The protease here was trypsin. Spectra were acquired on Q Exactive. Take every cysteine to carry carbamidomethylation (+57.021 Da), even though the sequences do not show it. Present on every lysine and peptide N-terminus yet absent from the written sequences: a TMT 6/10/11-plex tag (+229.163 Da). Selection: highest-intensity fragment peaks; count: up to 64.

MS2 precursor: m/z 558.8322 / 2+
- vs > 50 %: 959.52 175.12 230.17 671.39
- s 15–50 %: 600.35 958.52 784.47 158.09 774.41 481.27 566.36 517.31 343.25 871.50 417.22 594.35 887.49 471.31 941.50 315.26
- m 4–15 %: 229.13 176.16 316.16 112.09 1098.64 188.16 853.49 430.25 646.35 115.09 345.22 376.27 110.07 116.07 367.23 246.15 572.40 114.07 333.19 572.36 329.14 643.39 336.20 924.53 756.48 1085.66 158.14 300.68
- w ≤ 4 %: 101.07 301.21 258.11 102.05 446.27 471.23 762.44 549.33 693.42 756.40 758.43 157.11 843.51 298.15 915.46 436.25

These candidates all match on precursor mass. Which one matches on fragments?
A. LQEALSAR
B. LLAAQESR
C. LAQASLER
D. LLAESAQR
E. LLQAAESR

A fits best.

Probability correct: 0.99
Marked peaks: 101.07 (immonium Q), 102.05 (immonium E), 112.09 (immonium R-NH3), 157.11 (y1-H2O), 158.09 (y1-NH3), 175.12 (y1), 229.13 (y2-NH3), 230.17 (whole tag), 246.15 (y2), 258.11 (int(QE)), 315.26 (a1), 316.16 (y3-NH3), 329.14 (int(QEA)), 333.19 (y3), 343.25 (b1), 446.27 (y4), 471.31 (b2), 517.31 (y5), 572.36 (a3), 600.35 (b3), 643.39 (a4), 646.35 (y6), 671.39 (b4), 756.40 (y7-H2O), 756.48 (a5), 774.41 (y7), 784.47 (b5), 843.51 (a6), 853.49 (b6-H2O), 871.50 (b6), 924.53 (b7-H2O)